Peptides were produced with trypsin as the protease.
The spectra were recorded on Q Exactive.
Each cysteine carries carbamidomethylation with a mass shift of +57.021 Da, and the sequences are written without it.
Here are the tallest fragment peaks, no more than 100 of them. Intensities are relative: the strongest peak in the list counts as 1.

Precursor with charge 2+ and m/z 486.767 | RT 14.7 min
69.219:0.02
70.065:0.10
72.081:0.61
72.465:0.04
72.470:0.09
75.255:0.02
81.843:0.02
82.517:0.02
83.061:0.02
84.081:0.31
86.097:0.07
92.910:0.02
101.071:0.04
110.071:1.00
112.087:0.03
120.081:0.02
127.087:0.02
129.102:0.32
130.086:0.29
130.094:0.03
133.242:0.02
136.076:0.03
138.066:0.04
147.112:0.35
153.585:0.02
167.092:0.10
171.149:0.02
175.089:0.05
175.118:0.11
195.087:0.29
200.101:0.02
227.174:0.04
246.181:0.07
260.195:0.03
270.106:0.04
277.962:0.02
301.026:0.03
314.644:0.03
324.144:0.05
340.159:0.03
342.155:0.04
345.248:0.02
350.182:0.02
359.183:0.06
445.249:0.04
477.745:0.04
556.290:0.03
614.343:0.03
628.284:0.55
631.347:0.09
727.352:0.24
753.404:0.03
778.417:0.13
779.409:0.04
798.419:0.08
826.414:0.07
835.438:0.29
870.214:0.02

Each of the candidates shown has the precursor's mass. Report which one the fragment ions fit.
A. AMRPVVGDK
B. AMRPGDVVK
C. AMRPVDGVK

B, peptide AMRPGDVVK. Matched ions (b and y): 4 for A, 9 for B and 6 for C.

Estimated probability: 98%
Peak labels:
ion	m/z
y1	147.112
y2	246.181
y3	345.248
y6	614.343
b3	359.183
b6	628.284
b6²⁺	314.644
b7	727.352
b8	826.414
y1-H2O	129.102
y1-NH3	130.086
b3-NH3	342.155
a2	175.089
PGD internal	270.106
P immonium	70.065
V immonium	72.081
K-NH3 immonium	84.081
R-NH3 immonium	112.087
Further peaks fit a co-eluting peptide: HGFSVAQAR, charge 2, m/z 486.75; its peaks: y1 175.118, b2 195.087, y4 445.249, y6 631.347, y7 778.417, y8 835.438